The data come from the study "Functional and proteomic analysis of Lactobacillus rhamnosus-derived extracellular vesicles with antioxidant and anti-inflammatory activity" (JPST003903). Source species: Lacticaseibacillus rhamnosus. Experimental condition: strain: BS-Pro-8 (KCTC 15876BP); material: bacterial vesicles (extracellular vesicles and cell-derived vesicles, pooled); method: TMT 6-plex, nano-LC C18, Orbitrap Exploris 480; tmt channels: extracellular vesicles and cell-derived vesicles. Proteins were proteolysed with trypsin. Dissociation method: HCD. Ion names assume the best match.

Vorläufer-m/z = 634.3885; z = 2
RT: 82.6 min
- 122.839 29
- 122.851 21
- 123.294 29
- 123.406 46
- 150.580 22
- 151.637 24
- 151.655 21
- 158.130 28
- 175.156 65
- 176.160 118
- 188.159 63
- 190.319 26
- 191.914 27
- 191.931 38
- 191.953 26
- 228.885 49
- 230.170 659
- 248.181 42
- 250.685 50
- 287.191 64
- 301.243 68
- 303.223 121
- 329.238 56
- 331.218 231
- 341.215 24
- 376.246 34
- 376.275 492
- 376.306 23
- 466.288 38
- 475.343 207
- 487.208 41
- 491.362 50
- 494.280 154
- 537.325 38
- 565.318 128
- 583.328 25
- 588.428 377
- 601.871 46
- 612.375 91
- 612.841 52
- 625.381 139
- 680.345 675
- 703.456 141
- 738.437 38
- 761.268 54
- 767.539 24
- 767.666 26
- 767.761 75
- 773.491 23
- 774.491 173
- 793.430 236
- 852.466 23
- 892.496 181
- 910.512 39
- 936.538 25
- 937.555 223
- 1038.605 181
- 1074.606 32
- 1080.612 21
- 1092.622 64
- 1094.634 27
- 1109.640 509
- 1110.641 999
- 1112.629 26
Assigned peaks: 376.275 [y1] | 475.343 [y2] | 588.428 [y3] | 703.456 [y4] | 774.491 [y5] | 937.555 [y6] | 331.218 [b1] | 494.280 [b2] | 565.318 [b3] | 680.345 [b4] | 793.430 [b5] | 892.496 [b6] | 303.223 [a1] | 466.288 [a2] | 537.325 [a3] | 625.381 [prec-H2O 2+] | 230.170 [tag ion]
First choice: [TMT6plex]-TYADIVK[TMT6plex]
Conf.: 99%
Mods: a TMT 6/10/11-plex tag on the N-terminus and a TMT 6/10/11-plex tag on K7
Formula: C53[13C]8H100N10[15N]2O16
Error: +2.8 ppm
Explained intensity: 55%
Bond coverage: 6 of 6
Neutral mass: 1266.762 Da